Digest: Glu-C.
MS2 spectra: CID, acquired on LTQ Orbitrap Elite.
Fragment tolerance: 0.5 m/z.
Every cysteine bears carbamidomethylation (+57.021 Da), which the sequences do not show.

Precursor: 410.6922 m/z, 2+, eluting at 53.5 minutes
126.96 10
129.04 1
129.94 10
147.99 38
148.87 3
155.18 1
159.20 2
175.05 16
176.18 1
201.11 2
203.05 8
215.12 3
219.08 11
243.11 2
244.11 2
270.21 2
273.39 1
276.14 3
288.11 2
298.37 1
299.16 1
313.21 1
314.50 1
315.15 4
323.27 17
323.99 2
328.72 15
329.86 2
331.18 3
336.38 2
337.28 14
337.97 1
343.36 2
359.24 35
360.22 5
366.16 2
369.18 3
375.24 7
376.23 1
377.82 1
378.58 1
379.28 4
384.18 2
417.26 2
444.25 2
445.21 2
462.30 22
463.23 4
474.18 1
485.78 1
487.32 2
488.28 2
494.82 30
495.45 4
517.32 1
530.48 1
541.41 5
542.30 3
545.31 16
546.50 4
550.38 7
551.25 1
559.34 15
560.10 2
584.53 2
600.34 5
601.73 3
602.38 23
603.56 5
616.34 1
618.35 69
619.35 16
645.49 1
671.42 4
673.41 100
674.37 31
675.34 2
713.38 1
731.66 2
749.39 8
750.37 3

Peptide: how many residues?
7 residues long.

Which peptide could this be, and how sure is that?
AMRWGAE
ID confidence: confident
Also possible: none

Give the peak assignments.
* 147.99 = y1
* 175.05 = a2
* 203.05 = b2
* 219.08 = y2
* 276.14 = y3
* 331.18 = a3
* 337.28 = b6(2+)
* 359.24 = b3
* 360.22 = b3 iso1
* 375.24 = y6(2+)
* 444.25 = y4-18
* 462.30 = y4
* 463.23 = y4 iso1
* 545.31 = b4
* 546.50 = b4 iso1
* 600.34 = y5-18
* 602.38 = b5
* 603.56 = b5 iso1
* 618.35 = y5
* 619.35 = y5 iso1
* 673.41 = b6
* 674.37 = b6 iso1
* 749.39 = y6
* 750.37 = y6 iso1

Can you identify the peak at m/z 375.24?
It is y6(2+) at m/z 375.24: the last 6 residues (MRWGAE), charge 2+.